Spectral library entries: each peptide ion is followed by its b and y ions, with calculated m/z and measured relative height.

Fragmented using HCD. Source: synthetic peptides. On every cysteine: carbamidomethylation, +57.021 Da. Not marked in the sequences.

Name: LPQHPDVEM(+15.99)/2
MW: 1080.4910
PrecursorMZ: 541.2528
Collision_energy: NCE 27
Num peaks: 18
166.053 100 y1+
211.144 6 b2+
295.096 21 y2+
339.203 3 b3+
344.674 5 b6++
394.164 4 y3+
394.208 5 b7++
458.730 16 b8++
476.262 32 b4+
484.711 86 y8++
573.314 1 b5+
606.244 33 y5+
688.341 14 b6+
743.303 5 y6+
787.410 37 b7+
871.361 7 y7+
916.452 66 b8+
968.414 25 y8+

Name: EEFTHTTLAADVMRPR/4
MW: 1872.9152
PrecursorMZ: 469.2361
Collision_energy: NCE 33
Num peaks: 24
175.119 7 y1+
187.109 3 y4+++
259.092 3 b2+
272.172 9 y2+
280.160 2 y4++
329.694 56 y5++
387.208 15 y6++
422.727 39 y7++
428.273 1 y3+
456.579 30 y12+++
458.245 100 y8++
490.261 14 y13+++
514.787 42 y9++
539.284 14 y14+++
559.313 4 y4+
565.311 35 y10++
615.835 63 y11++
658.382 3 y5+
684.364 12 y12++
734.888 2 y13++
773.409 4 y6+
844.446 2 y7+
915.483 2 y8+
1028.567 3 y9+

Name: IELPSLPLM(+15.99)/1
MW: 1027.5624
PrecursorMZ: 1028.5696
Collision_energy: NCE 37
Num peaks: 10
166.053 65 y1+
243.134 60 b2+
279.137 41 y2+
356.218 17 b3+
376.190 100 y3+
453.271 4 b4+
489.274 10 y4+
540.303 12 b5+
653.387 1 b6+
673.359 4 y6+

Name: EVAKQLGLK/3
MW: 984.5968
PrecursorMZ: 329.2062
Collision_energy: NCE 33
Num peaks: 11
147.113 100 y1+
159.113 2 y3++
229.118 1 b2+
260.197 23 y2+
317.218 75 y3+
343.732 9 y6++
379.250 10 y7++
430.302 28 y4+
558.361 20 y5+
686.456 5 y6+
757.493 2 y7+